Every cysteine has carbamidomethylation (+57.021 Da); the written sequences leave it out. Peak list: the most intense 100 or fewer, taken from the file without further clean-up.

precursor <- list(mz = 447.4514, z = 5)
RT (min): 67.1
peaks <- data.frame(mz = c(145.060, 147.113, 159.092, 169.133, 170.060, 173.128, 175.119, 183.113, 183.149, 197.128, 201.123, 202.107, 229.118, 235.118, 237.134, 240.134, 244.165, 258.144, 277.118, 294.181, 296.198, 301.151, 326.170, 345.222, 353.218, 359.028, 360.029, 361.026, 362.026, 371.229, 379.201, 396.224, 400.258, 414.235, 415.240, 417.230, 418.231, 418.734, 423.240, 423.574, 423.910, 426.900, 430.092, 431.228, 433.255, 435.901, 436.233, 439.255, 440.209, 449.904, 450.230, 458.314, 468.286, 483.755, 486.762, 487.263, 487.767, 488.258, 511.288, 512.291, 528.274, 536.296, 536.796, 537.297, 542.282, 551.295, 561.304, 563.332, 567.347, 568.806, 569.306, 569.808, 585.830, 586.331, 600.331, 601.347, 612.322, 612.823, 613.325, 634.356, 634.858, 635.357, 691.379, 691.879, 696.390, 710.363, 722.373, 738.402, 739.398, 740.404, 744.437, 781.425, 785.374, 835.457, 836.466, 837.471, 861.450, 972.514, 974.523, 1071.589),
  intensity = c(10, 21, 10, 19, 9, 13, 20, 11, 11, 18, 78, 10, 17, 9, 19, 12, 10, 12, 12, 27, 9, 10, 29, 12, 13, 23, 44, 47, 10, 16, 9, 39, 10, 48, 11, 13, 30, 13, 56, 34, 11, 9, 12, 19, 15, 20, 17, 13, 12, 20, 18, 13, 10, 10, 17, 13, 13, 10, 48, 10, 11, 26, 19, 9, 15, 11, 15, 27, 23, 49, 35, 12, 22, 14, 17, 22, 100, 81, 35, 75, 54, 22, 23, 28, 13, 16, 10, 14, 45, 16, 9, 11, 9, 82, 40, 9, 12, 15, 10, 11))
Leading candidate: (+43.01)-EKLPLDINPVVHPHGHIFK - high
Mods: carbamylation on the N-terminus
Precursor error: +1.7 ppm
Explained intensity: 55%
Protein match: Tubulin--tyrosine ligase-like protein 12 (TTLL12, Q14166)
Protein's organism: Homo sapiens
Measured neutral mass: 2232.221 Da
Peak annotations:
835.46 → y7
201.12 → y5^3+
634.36 → y11^2+
423.24 → y11^3+
634.86 → y11^2+ 13C
511.29 → b4
414.24 → b3
739.40 → b6
836.47 → y7 13C
396.22 → b3-H2O
423.57 → y11^3+ 13C
418.23 → y7^2+
326.17 → int. PLD
691.88 → y12^2+ 13C
294.18 → y2
536.30 → y9^2+
691.38 → y12^2+
635.36 → y11^2+ 13C2
585.83 → y10^2+
601.35 → y5
147.11 → y1
169.13 → int. PV-CO
237.13 → int. VH
536.80 → y9^2+ 13C
197.13 → int. PV
229.12 → int. LD
486.76 → y8^2+
740.40 → b6 13C
542.28 → int. PHGHI
972.51 → y8
433.26 → int. PVVH
586.33 → y10^2+ 13C
738.40 → y6
439.26 → int. LPLD
487.77 → y8^2+ 13C2
418.73 → y7^2+ 13C
487.26 → y8^2+ 13C
1071.59 → y9
415.24 → b3 13C
423.91 → y11^3+ 13C2
301.15 → b2
722.37 → b6-NH3
145.06 → a1
512.29 → b4 13C
537.30 → y9^2+ 13C2
235.12 → int. HP
296.20 → int. PVV
837.47 → y7 13C2

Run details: Organism(s): Homo sapiens. The study asks how much of the proteome change seen in cell-cycle-arrested human NB4 myeloid leukemia cells reflects arrest-specific stress rather than normal cell cycle regulation. Cells were arrested in G0/G1 by serum starvation, in S phase by hydroxyurea or in G2 by the CDK1 inhibitor RO-3306, in triplicate. Label-free proteomes were compared with each other and with an earlier elutriation dataset. Sample details: strain: NB4; material: cells; medium: RPMI-1640; method: label-free nanoLC-MS/MS, Q Exactive, Top10 HCD. Proteolysis was carried out with trypsin. The fragments were produced by HCD.